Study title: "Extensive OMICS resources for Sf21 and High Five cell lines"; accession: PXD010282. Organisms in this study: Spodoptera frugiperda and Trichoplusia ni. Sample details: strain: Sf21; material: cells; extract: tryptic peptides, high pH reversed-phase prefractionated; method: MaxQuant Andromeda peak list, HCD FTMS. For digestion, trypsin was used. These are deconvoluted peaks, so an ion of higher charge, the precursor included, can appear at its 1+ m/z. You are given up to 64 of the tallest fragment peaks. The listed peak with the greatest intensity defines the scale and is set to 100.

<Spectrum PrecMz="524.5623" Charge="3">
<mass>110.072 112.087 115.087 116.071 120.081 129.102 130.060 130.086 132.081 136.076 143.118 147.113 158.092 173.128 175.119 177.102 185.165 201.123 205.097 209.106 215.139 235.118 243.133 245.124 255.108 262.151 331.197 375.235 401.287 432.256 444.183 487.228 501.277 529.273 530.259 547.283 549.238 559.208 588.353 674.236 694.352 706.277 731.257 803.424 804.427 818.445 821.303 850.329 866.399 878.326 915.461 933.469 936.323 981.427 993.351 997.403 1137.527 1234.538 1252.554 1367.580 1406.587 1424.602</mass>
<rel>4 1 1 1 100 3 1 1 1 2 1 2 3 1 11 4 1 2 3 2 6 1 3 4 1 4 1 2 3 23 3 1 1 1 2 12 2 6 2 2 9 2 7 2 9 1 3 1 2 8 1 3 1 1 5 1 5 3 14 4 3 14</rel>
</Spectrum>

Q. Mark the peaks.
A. 175.119: y1, 262.151: y2, 375.235: y3, 432.256: y4, 547.283: y5, 694.352: y6, 866.399: y8, 981.427: y9, 1137.527: y10, 1252.554: y11, 1367.580: y12, 1424.602: y13, 205.097: b2, 706.277: b6, 878.326: b8, 158.092: y1-NH3, 245.124: y2-NH3, 529.273: y5-H2O, 530.259: y5-NH3, 1234.538: y11-H2O, 1406.587: y13-H2O, 177.102: a2, 850.329: a8, 173.128: internal LS-CO, 201.123: internal LS, 444.183: internal GDDR, 112.087: imm. R-NH3, 120.081: imm. F

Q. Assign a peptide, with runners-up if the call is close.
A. FGDDRDGDFN(deam)GLSR
Confidence: 0.99

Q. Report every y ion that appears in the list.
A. y1, y2, y3, y4, y5, y6, y8, y9, y10, y11, y12 and y13.

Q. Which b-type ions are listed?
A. b2, b6 and b8.